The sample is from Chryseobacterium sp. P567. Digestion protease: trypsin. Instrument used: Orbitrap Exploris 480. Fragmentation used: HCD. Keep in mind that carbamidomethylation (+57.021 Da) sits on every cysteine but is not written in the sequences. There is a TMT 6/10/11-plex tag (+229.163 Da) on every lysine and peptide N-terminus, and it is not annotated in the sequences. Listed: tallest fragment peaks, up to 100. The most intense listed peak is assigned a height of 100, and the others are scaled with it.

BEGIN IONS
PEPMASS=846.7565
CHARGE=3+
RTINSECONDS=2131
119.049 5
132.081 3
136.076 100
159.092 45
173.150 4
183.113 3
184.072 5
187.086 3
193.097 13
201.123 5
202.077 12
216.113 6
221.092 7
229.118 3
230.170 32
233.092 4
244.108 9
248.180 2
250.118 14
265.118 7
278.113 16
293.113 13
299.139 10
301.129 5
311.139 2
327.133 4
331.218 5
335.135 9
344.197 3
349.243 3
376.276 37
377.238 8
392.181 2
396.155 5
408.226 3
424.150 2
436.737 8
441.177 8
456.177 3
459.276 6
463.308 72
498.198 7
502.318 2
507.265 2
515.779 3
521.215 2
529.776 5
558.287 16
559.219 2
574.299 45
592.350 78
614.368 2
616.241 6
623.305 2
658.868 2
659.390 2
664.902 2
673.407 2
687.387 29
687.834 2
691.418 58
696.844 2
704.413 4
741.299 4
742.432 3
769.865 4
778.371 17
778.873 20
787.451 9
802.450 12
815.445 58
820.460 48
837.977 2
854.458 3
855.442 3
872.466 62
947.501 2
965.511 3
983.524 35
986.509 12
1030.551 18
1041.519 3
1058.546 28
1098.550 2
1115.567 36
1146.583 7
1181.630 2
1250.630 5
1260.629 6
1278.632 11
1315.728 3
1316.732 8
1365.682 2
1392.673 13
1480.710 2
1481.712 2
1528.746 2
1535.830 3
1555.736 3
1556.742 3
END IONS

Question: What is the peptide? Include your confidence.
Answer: TQDLQGWGYNYYEVESK
Chance of being right: 99%

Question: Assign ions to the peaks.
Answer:
m/z 376.276: y1
m/z 463.308: y2
m/z 592.350: y3
m/z 691.418: y4
m/z 820.460: y5
m/z 983.524: y6
m/z 1146.583: y7
m/z 1260.629: y8
m/z 1480.710: y10
m/z 331.218: b1
m/z 459.276: b2
m/z 574.299: b3
m/z 687.387: b4
m/z 815.445: b5
m/z 872.466: b6
m/z 1058.546: b7
m/z 1115.567: b8
m/z 1278.632: b9
m/z 1392.673: b10
m/z 1555.736: b11
m/z 673.407: y4-H2O
m/z 802.450: y5-H2O
m/z 965.511: y6-H2O
m/z 854.458: b6-H2O
m/z 855.442: b6-NH3
m/z 1041.519: b7-NH3
m/z 1098.550: b8-NH3
m/z 659.390: a4
m/z 787.451: a5
m/z 1030.551: a7
m/z 1250.630: a9
m/z 193.097: internal GY-CO
m/z 201.123: internal DL-CO
m/z 216.113: internal GW-CO
m/z 221.092: internal GY
m/z 229.118: internal DL
m/z 244.108: internal GW
m/z 250.118: internal YN-CO
m/z 265.118: internal YE-CO
m/z 278.113: internal YN
m/z 293.113: internal YE
m/z 299.139: internal YY-CO
m/z 301.129: internal GWG
m/z 327.133: internal YY
m/z 335.135: internal GYN
m/z 392.181: internal YEV
m/z 441.177: internal YNY
m/z 456.177: internal YYE
m/z 498.198: internal GYNY
m/z 521.215: internal WGYN
m/z 136.076: imm. Y
m/z 159.092: imm. W
m/z 230.170: intact tag
m/z 1481.712: y10 iso1
m/z 1556.742: b11 iso1

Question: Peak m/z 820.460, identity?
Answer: That peak, m/z 820.460, is y5: the last 5 residues (EVESK), charge 1+.

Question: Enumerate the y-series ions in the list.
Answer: y1, y2, y3, y4, y5, y6, y7, y8 and y10.

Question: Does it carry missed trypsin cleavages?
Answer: No, none.